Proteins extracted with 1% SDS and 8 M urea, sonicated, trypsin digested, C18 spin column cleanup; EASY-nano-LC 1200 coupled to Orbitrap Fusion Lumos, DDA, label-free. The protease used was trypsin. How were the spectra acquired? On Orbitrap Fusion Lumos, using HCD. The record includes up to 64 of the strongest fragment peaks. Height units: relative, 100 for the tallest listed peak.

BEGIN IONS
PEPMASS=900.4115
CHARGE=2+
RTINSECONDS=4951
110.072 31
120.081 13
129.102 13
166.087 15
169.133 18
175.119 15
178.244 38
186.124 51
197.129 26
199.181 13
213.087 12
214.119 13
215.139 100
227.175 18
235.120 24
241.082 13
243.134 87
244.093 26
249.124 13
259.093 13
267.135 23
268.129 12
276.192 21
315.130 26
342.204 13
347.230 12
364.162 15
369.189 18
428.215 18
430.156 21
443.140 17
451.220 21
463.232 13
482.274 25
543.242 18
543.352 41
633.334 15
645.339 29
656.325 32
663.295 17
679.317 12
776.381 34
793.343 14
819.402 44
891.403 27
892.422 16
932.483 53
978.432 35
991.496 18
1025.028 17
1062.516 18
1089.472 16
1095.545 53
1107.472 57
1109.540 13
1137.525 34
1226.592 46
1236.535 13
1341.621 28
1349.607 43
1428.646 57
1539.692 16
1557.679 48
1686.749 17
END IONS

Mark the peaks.
166.087 → y1 +F
267.135 → y2 +T
451.220 → y4 +PS
663.295 → y6 +PD
819.402 → y7 +R
932.483 → y8 +L
1095.545 → y9 +Y
1226.592 → y10 +M
1341.621 → y11 +D
1428.646 → y12 +S
1557.679 → y13 +E
1686.749 → y14 +E
243.134 → b2 +IE
1137.525 → b9
1349.607 → b11 +PD
249.124 → y2-18
1539.692 → y13-18
215.139 → a2
891.403 → prec-18^2+
213.087 → internal-PD
241.082 → internal-EE-18
259.093 → internal-EE
369.189 → internal-RPD
482.274 → internal-LRPD
120.081 → immonium F

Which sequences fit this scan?
1. IEESDMYLRPDPSTF, 99%

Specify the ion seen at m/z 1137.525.
Identity of m/z 1137.525: b9 - the first 9 residues (IEESDMYLR), charge 1+.

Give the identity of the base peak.
Assignment for m/z 215.139: a2, i.e. the first 2 residues (IE), charge 1+, minus CO.